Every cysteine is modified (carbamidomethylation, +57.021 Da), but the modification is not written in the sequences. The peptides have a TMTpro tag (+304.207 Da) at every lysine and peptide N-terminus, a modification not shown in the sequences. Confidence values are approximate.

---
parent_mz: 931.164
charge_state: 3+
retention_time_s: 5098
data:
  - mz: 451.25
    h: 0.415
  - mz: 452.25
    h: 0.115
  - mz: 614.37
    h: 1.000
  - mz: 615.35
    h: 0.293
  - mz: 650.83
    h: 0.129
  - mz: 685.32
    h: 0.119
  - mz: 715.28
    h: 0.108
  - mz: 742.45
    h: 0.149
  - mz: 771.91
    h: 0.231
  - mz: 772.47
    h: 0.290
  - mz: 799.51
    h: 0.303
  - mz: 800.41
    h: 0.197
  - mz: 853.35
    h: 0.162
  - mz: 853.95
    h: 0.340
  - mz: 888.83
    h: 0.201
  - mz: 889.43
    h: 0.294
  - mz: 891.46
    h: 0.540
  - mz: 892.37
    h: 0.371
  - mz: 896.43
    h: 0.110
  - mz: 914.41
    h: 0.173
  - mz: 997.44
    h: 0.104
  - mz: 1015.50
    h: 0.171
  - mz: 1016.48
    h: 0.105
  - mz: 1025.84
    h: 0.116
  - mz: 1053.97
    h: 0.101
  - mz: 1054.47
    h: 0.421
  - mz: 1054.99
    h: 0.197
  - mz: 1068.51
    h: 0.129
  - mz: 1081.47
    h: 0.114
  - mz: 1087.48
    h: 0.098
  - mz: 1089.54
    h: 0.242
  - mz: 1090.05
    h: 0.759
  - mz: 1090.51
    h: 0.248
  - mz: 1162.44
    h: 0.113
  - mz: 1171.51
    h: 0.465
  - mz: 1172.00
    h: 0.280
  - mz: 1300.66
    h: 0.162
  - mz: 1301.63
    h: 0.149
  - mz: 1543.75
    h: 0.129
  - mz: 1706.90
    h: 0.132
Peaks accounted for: 451.25 [y1 +K] | 614.37 [y2 +Y] | 685.32 [y3 +A] | 742.45 [y4 +G] | 799.51 [y5 +G] | 914.41 [y6 +D] | 1015.50 [y7 +T] | 891.46 [b6] | 1300.66 [b10] | 650.83 [b10++] | 715.28 [b11++ +E] | 771.91 [b12++ +L] | 853.95 [b13++ +Y] | 889.43 [b14++ +A] | 1025.84 [b17++ +TDG] | 1054.47 [b18++ +G] | 1090.05 [b19++ +A] | 1171.51 [b20++ +Y] | 896.43 [y6-H2O] | 1068.51 [y8-H2O] | 997.44 [b16++ or y7-H2O] | 452.25 [y1 13C] | 615.35 [y2 13C] | 800.41 [y5 13C] | 892.37 [b6 13C] | 1016.48 [y7 13C] | 1301.63 [b10 13C]
Candidate: NTGSNLPAQIELYATDGGAYK, very likely
Modified residues: only the fixed ones
Formula: C111[13C]14H197N27[15N]4O40
Calculated mass: 2790.4685 Da
Observed mass: 2790.470 Da
Order taken from the database: N1-L6, P7-I10

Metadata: Sampled organism(s): Streptomyces formicae. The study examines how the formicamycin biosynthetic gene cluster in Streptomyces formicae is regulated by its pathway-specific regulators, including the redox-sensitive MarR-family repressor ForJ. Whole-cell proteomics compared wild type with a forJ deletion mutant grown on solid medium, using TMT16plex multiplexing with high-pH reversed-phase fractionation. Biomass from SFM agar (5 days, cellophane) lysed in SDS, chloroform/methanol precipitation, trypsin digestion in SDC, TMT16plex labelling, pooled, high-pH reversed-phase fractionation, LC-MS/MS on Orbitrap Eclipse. Recorded for this sample: material: whole-cell biomass; medium: SFM agar; time: 5 days growth. The protease used was trypsin. The instrument in this experiment was Orbitrap Eclipse; ions were fragmented by CID. The fragment scans are low resolution (about ±0.5 m/z).